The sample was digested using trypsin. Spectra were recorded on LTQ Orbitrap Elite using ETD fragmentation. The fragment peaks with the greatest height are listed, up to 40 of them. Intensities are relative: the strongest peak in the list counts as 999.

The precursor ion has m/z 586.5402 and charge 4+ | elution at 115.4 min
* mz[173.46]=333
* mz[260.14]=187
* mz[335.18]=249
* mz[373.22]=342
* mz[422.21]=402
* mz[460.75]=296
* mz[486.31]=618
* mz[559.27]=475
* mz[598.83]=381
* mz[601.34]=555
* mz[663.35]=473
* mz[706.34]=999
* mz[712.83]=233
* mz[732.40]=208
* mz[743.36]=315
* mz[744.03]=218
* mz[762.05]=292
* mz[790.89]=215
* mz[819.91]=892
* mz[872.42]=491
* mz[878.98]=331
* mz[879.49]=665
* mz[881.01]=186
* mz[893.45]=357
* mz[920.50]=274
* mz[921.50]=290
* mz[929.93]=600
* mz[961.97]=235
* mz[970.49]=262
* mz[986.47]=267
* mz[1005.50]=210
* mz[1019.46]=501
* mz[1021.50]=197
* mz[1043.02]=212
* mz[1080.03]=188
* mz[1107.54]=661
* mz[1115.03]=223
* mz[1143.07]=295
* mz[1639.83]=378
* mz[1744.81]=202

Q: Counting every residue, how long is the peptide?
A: Residue count: 19.

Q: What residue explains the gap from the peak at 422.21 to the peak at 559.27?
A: Observed difference: 137.06. Matching residue: histidine (H). Residue mass: 137.06.

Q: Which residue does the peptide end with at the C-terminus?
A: Lysine, symbol K.

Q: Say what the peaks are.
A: 260.14 = z2 +EK; 373.22 = z3 +L; 486.31 = z4 +L; 601.34 = z5 +D; 920.50 = z7 +RY; 460.75 = z7++; 598.83 = z9++ +YI; 663.35 = z10++ +E; 819.91 = z13++ +EPS; 893.45 = z14++ +F; 961.97 = z15++ +H; 1005.50 = z16++ +S; 743.36 = z18+++ +AM(+15.99); 335.18 = c3 +VAM(+15.99); 422.21 = c4 +S; 559.27 = c5 +H; 706.34 = c6 +F; 1019.46 = c9 +EPS; 712.83 = c12++ +EYI; 790.89 = c13++ +R; 872.42 = c14++ +Y; 929.93 = c15++ +D; 986.47 = c16++ +L; 1043.02 = c17++ +L; 1107.54 = c18++ +E; 921.50 = z7+H; 1639.83 = z13+H

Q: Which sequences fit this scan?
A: VAM(+15.99)SHFEPSEYIRYDLLEK
Conf.: 99%

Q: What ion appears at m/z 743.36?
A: For m/z 743.36, the assignment is z18+++: the last 18 residues (AMSHFEPSEYIRYDLLEK), charge 3+.

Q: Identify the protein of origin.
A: Aconitate hydratase, mitochondrial (Aco2, Q99KI0), residues 32 to 50.